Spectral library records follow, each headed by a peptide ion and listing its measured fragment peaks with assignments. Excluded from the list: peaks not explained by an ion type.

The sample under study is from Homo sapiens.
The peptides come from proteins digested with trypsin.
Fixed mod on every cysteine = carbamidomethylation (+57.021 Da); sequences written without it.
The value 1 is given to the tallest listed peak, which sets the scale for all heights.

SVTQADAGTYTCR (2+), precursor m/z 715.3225
159.113, 0.46 a2; 175.119, 0.09 y1
187.072, 0.03 internal AD; 187.108, 0.28 b2
212.104, 0.06 internal TQ-H2O; 230.113, 0.35 internal TQ
270.144, 0.06 b3-H2O; 288.155, 0.07 b3
301.151, 0.06 internal TQA; 335.150, 0.04 y2
398.202, 0.08 b4-H2O; 416.178, 0.03 internal TQAD
436.196, 0.09 y3; 599.261, 0.13 y4
700.304, 0.12 y5; 757.327, 0.55 y6
828.366, 0.60 y7; 943.393, 0.78 y8
996.421, 0.03 y9-H2O; 1014.430, 1.00 y9
1124.481, 0.10 y10-H2O; 1125.468, 0.11 y10-NH3
1142.485, 0.25 y10; 1243.536, 0.32 y11
Reliability: almost certain, 99%

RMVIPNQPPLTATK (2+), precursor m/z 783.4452
147.112, 0.06 y1; 248.160, 0.05 y2
319.201, 0.03 y3; 340.162, 0.02 internal PNQ
420.243, 0.04 y4; 472.309, 0.03 a4
500.301, 0.14 b4; 711.400, 0.03 b6
727.437, 0.14 y7; 774.432, 0.06 precursor-H2O²⁺
811.463, 0.08 a7; 839.454, 0.26 b7
1118.652, 0.03 a10; 1146.667, 0.02 b10
1318.744, 0.04 b12; 1565.886, 1.00 precursor
Reliability: almost certain, 99%

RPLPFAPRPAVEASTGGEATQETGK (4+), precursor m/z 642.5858
147.113, 0.12 y1; 159.077, 0.08 internal AS
175.119, 0.10 b3-H2O²⁺; 204.134, 0.07 y2
305.180, 0.11 y3; 397.209, 0.17 internal PAVE
562.280, 0.07 y5; 663.331, 0.31 y6
716.355, 0.08 y7-H2O; 734.369, 0.33 y7
824.455, 0.11 b16²⁺; 863.408, 0.07 y8
920.429, 0.18 y9; 977.452, 0.24 y10
1202.717, 0.32 b11; 1303.761, 0.07 a12
1331.757, 1.00 b12; 1374.797, 0.11 a13
1402.793, 0.61 b13; 1461.835, 0.13 a14
1471.816, 0.50 b14-H2O; 1489.829, 0.35 b14
1590.862, 0.13 b15; 1704.917, 0.32 b17
1833.952, 0.30 b18
Reliability: almost certain, 99%

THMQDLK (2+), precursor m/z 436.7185
147.113, 0.83 y1; 211.119, 0.14 a2
221.105, 0.10 b2-H2O; 239.114, 1.00 b2
242.186, 0.08 y2-H2O; 244.093, 0.09 internal QD
260.106, 0.09 internal MQ; 260.197, 0.97 y2
269.107, 0.11 internal HM; 370.154, 0.31 b3
375.133, 0.39 internal MQD; 375.220, 0.10 y3
512.189, 0.39 internal HMQD; 613.239, 0.55 b5
634.322, 0.76 y5; 771.381, 0.36 y6
Reliability: almost certain, 99%

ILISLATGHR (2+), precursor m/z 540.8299
173.128, 0.04 internal IS-CO; 175.119, 0.25 y1
199.180, 0.49 a2; 201.124, 0.09 internal IS
227.175, 0.44 b2; 228.176, 0.05 b2 13C
296.197, 0.07 internal LIS-H2O; 314.207, 0.03 internal LIS
369.196, 0.06 y3; 409.279, 0.03 b4-H2O
470.250, 0.13 y4; 654.366, 0.22 y6
723.384, 0.03 y7-H2O; 724.372, 0.03 y7-NH3
741.400, 1.00 y7; 837.457, 0.03 y8-NH3
854.482, 0.97 y8; 967.565, 0.12 y9
Reliability: almost certain, 99%